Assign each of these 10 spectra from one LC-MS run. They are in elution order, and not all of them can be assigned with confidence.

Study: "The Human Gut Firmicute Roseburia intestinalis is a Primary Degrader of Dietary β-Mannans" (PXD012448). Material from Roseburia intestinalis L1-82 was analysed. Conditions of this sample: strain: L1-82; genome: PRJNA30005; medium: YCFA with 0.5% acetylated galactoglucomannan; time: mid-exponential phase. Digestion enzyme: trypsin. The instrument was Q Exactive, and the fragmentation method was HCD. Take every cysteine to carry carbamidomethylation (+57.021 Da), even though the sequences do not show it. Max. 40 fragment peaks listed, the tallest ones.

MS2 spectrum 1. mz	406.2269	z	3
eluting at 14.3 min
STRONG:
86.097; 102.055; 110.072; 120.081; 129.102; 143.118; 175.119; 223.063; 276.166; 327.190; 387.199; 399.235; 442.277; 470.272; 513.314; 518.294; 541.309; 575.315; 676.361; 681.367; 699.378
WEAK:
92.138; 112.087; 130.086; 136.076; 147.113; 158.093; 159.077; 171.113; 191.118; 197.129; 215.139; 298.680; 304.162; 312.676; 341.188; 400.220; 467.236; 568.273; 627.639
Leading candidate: RIEAATGIETR
Confidence in the match: 99%
Formula: C50H89N17O18
Theoretical neutral mass: 1215.6571 Da
Bond coverage: 7 of 10
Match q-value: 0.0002
Fragment ions: 86.097 (imm L/I); 276.166 (y2); 575.315 (y5); 470.272 (b4); 175.119 (y1); 541.309 (b5); 399.235 (b3); 513.314 (a5); 518.294 (y4); 143.118 (int(GI-CO)); 681.367 (b7-H2O); 676.361 (y6); 699.378 (b7); 387.199 (y3-H2O); 102.055 (imm E); 442.277 (a4); 158.093 (y1-NH3); 159.077 (int(TG)); 341.188 (b7-H2O++); 171.113 (int(GI)); 191.118 (b3-H2O++); 112.087 (imm R-NH3); 400.220 (parent-H2O+++); 312.676 (b6-H2O++)

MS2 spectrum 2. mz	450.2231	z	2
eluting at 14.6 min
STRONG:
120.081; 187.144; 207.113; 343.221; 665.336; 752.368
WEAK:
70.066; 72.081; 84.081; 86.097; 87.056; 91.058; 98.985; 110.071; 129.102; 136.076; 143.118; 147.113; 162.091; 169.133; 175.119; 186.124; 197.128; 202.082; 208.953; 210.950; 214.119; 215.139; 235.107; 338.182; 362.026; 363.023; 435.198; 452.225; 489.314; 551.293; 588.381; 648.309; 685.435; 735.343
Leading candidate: FSNVNYR
Confidence in the match: 99%
Formula: C40H58N12O12
Theoretical neutral mass: 898.4297 Da
Bond coverage: 6 of 6
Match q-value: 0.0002
Fragment ions: 120.081 (imm F); 207.113 (a2); 665.336 (y5); 752.368 (y6); 175.119 (y1); 87.056 (imm N); 452.225 (y3); 551.293 (y4); 235.107 (b2); 72.081 (imm V); 338.182 (y2); 136.076 (imm Y); 435.198 (y3-NH3); 186.124 (int(NV-CO)); 202.082 (int(SN)); 214.119 (int(NV)); 735.343 (y6-NH3); 648.309 (y5-NH3)

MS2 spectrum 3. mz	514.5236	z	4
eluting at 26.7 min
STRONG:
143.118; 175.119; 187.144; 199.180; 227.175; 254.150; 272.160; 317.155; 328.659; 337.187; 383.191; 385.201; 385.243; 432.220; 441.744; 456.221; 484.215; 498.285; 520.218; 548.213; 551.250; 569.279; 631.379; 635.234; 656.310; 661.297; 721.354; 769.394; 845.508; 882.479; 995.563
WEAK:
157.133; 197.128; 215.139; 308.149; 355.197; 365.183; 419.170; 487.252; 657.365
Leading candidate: M(+15.99)RDEIQGTILIISHQER
Confidence in the match: 99%
Formula: C86H147N27O29S
Theoretical neutral mass: 2054.0579 Da
Bond coverage: 10 of 16
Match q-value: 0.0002
Fragment ions: 548.213 (b4); 769.394 (y6); 656.310 (y5); 661.297 (b5); 199.180 (int(IL-CO)); 882.479 (y7); 254.150 (int(GTI-H2O)); 484.215 (b4-CH4SO); 995.563 (y8); 227.175 (int(IL)); 187.144 (int(TI-CO)); 328.659 (y5++); 175.119 (y1); 498.285 (y8++); 272.160 (int(GTI)); 385.201 (y6++); 520.218 (a4); 569.279 (y4); 441.744 (y7++); 432.220 (y3); 385.243 (int(GTIL)); 215.139 (int(TI)); 197.128 (int(TI-H2O)); 419.170 (b3)
Probable co-eluting peptide: M(+15.99)EGVSDIAGIDAAM(+15.99)K/3 at m/z 513.91, with 365.183 (y3); 551.250 (y5); 635.234 (b6); 721.354 (y7)

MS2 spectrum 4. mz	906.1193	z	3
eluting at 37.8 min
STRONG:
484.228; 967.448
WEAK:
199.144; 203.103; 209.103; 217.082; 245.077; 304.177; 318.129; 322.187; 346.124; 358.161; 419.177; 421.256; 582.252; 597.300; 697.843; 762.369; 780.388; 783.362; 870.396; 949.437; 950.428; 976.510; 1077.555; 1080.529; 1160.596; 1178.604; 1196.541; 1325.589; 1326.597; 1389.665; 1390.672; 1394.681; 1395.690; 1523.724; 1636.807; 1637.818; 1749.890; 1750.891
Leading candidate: VVSEIHDPVTTTDELIPSGETSSFR
Confidence in the match: 99%
Formula: C117H186N30O44
Theoretical neutral mass: 2715.3239 Da
Bond coverage: 13 of 24
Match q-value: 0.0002
Fragment ions: 967.448 (y9); 484.228 (y9++); 976.510 (b9); 780.388 (b7); 870.396 (y8); 322.187 (y2); 1523.724 (b14); 1080.529 (y10); 217.082 (int(SE)); 199.144 (b2); 245.077 (int(DE)); 1637.818 (b15 13C); 783.362 (y7); 1636.807 (b15); 346.124 (int(TDE)); 597.300 (y5); 304.177 (y2-H2O); 1750.891 (b16 13C); 949.437 (y9-H2O); 1077.555 (b10); 419.177 (int(TTTD)); 697.843 (b13++); 1395.690 (b13 13C); 762.369 (b14++); 318.129 (int(TTD)); 950.428 (y9-NH3); 1160.596 (b11-H2O); 1749.890 (b16); 1394.681 (b13); 358.161 (int(DEL)); 1178.604 (b11); 203.103 (int(TT))

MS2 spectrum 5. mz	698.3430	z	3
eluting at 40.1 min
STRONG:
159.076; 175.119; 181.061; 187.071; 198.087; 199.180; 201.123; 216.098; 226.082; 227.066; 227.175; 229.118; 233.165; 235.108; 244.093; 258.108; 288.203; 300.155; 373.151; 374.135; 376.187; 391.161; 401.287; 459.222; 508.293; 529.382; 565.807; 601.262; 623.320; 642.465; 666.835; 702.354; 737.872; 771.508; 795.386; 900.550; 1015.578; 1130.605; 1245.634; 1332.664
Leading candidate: QDFLDAASDDDEEIKIIR
Confidence in the match: 99%
Formula: C89H141N23O35
Theoretical neutral mass: 2091.9960 Da
Bond coverage: 16 of 17
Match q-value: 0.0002
Fragment ions: 529.382 (y4); 244.093 (b2); 175.119 (y1); 401.287 (y3); 1332.664 (y11); 187.071 (int(DA)); 666.835 (y11++); 391.161 (b3); 642.465 (y5); 771.508 (y6); 288.203 (y2); 702.354 (y12++); 226.082 (b2-H2O); 1245.634 (y10); 229.118 (int(LD)); 159.076 (int(AS)); 900.550 (y7); 227.066 (b2-NH3); 199.180 (int(II-CO)); 1015.578 (y8); 1130.605 (y9); 258.108 (int(DAA)); 374.135 (b3-NH3); 601.262 (b5-H2O); 376.187 (int(DFL)); 795.386 (y14++); 737.872 (y13++); 216.098 (a2); 373.151 (b3-H2O); 623.320 (y10++); 300.155 (int(LDA)); 508.293 (y8++); 201.123 (int(LD-CO)); 227.175 (int(II)); 565.807 (y9++)

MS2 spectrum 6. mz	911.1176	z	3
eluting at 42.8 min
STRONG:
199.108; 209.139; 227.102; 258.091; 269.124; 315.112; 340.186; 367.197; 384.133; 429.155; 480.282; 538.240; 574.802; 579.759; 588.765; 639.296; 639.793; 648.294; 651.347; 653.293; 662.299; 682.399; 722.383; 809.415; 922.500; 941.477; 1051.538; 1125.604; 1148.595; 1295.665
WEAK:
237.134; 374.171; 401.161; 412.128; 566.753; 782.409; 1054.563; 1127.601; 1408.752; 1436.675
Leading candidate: CPGNPVAGHANTFIFPEISAGNIGYK
Confidence in the match: 99%
Formula: C123H183N33O36S
Theoretical neutral mass: 2730.3224 Da
Bond coverage: 15 of 25
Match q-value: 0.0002
Fragment ions: 1148.595 (y11); 579.759 (b12-H2O++); 429.155 (b4); 227.102 (int(PE)); 809.415 (y8); 1295.665 (y12); 922.500 (y9); 588.765 (b12++); 269.124 (int(PGN)); 315.112 (b3); 651.347 (y6); 199.108 (int(PE-CO)); 367.197 (y3); 574.802 (y11++); 722.383 (y7); 653.293 (b13-H2O++); 1051.538 (y10); 662.299 (b13++); 538.240 (b11++); 480.282 (y4); 340.186 (int(PEI)); 258.091 (b2); 1436.675 (b14); 412.128 (b4-NH3); 374.171 (int(FPE)); 1408.752 (y13); 401.161 (a4)

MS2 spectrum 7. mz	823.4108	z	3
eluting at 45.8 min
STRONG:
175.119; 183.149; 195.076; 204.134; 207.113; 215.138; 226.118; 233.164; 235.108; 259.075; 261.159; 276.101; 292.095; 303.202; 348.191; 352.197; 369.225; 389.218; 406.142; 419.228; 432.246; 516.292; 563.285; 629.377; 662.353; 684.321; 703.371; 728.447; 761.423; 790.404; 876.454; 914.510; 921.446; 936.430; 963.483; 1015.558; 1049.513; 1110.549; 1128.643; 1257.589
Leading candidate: AYILAPQGLTDGM(+15.99)TVMSGATAEVR
Confidence in the match: 90%
Formula: C105H174N28O36S2
Theoretical neutral mass: 2467.2087 Da
Bond coverage: 6 of 23
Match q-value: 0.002
Fragment ions: 235.108 (b2); 207.113 (a2); 921.446 (y9); 175.119 (y1); 348.191 (b3); 790.404 (y8); 276.101 (int(MSG)); 703.371 (y7)

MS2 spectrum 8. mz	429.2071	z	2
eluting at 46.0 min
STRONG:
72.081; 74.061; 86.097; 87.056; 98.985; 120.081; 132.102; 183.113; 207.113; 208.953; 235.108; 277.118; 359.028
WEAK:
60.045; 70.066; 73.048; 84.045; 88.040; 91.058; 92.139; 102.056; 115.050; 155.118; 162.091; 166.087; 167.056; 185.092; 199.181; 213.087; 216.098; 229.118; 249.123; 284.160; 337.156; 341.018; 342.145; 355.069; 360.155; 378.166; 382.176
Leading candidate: SFFETNL
Confidence in the match: 65%
Fragment ions: 86.097 (imm L/I); 207.113 (a2); 120.081 (imm F); 235.108 (b2); 132.102 (y1); 277.118 (int(FE)); 74.061 (imm T); 87.056 (imm N); 360.155 (int(FET-H2O)); 249.123 (int(FE-CO)); 84.045 (imm E-H2O); 382.176 (b3); 216.098 (int(TN)); 102.056 (imm E); 229.118 (y2-NH3); 60.045 (a1); 378.166 (int(FET))

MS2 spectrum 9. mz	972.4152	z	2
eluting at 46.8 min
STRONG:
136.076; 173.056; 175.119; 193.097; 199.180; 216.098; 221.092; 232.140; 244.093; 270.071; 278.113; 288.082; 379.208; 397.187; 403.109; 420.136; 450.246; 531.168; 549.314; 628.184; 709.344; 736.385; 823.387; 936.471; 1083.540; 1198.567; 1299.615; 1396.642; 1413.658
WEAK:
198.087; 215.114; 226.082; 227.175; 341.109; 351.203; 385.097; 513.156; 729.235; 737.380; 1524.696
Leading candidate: DGDDQNTDFINCVAFGR
Confidence in the match: 99%
Formula: C80H118N24O31S
Theoretical neutral mass: 1942.8116 Da
Bond coverage: 15 of 16
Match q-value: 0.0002
Fragment ions: 823.387 (y7); 450.246 (y4); 232.140 (y2); 1083.540 (y9); 1198.567 (y10); 379.208 (y3); 936.471 (y8); 1299.615 (y11); 1413.658 (y12); 709.344 (y6); 288.082 (b3); 403.109 (b4); 549.314 (y5); 175.119 (y1); 173.056 (b2); 1396.642 (y12-NH3); 244.093 (int(DQ)); 531.168 (b5); 216.098 (int(NT)); 270.071 (b3-H2O); 628.184 (b6-NH3); 198.087 (int(NT-H2O)); 385.097 (b4-H2O); 513.156 (b5-H2O); 215.114 (y2-NH3); 729.235 (b7-NH3); 1524.696 (y13-NH3)

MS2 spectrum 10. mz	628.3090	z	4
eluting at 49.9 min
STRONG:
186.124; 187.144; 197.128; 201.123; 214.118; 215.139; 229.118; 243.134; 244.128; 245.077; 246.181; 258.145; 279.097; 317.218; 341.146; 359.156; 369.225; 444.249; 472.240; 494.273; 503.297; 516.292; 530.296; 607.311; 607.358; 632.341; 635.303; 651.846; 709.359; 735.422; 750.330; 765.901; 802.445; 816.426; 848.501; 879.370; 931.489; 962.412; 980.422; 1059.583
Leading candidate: KDDLYDETLDGWKEGIEWAVK
Confidence in the match: 99%
Formula: C114H168N26O38
Theoretical neutral mass: 2509.2013 Da
Bond coverage: 16 of 20
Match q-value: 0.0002
Fragment ions: 709.359 (y12++); 750.330 (b6); 472.240 (b4); 215.139 (int(TL)); 931.489 (y8); 246.181 (y2); 802.445 (y7); 187.144 (int(TL-CO)); 651.846 (y11++); 244.128 (b2); 635.303 (b5); 962.412 (b8-H2O); 243.134 (int(IE)); 879.370 (b7); 503.297 (y4); 317.218 (y3); 1059.583 (y9); 980.422 (b8); 245.077 (int(DE)); 632.341 (y5); 359.156 (b3); 201.123 (int(DL-CO)); 341.146 (b3-H2O); 530.296 (y9++); 607.311 (a5); 765.901 (y13++); 816.426 (y14++); 229.118 (int(DL)); 279.097 (int(YD)); 197.128 (int(TL-H2O)); 258.145 (int(KE))